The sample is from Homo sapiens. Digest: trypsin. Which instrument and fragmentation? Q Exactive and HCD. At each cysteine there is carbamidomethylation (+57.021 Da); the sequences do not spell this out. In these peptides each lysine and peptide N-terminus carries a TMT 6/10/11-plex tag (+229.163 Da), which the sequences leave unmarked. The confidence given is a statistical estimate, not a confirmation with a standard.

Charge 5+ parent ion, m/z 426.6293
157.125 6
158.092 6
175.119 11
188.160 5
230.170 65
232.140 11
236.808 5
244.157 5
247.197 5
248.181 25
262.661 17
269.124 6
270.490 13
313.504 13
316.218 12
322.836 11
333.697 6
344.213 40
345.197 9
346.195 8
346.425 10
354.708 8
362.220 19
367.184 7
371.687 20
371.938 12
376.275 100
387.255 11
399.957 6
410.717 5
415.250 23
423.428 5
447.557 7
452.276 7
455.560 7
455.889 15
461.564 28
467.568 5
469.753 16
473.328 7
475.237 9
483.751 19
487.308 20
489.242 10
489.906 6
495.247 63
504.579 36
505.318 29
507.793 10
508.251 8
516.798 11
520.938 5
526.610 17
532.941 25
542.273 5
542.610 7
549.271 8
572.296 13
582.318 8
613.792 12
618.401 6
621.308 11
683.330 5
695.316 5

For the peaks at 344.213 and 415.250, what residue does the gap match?
The two peaks differ by 71.037; this matches alanine (A), residue mass 71.037.

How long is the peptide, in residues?
Peptide length = 13 residues.

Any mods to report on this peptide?
None to report.

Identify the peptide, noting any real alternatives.
#1 NAHREEMERELEK (confidence 99%)

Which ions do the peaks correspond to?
{"376.28": "y1", "505.32": "y2", "618.40": "y3", "452.28": "y5²⁺", "516.80": "y6²⁺", "582.32": "y7²⁺", "526.61": "y10³⁺", "572.30": "y11³⁺", "344.21": "b1", "415.25": "b2", "354.71": "b4²⁺", "236.81": "b4³⁺", "483.75": "b6²⁺", "322.84": "b6³⁺", "549.27": "b7²⁺", "613.79": "b8²⁺", "461.56": "b9³⁺", "504.58": "b10³⁺", "542.27": "b11³⁺", "487.31": "y2-H2O", "244.16": "y2-H2O²⁺", "507.79": "y6-H2O²⁺", "346.20": "b4-NH3²⁺", "410.72": "b5-NH3²⁺", "475.24": "b6-NH3²⁺", "683.33": "b9-NH3²⁺", "316.22": "a1", "387.26": "a2", "230.17": "tag ion", "542.61": "b11³⁺ iso1"}

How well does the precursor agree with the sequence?
Theory gives m/z 426.6293; the error is then 0.0 ppm.

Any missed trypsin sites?
2 missed: after R4 and R9.

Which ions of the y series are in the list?
y1, y2, y3, y5, y6, y7, y10 and y11.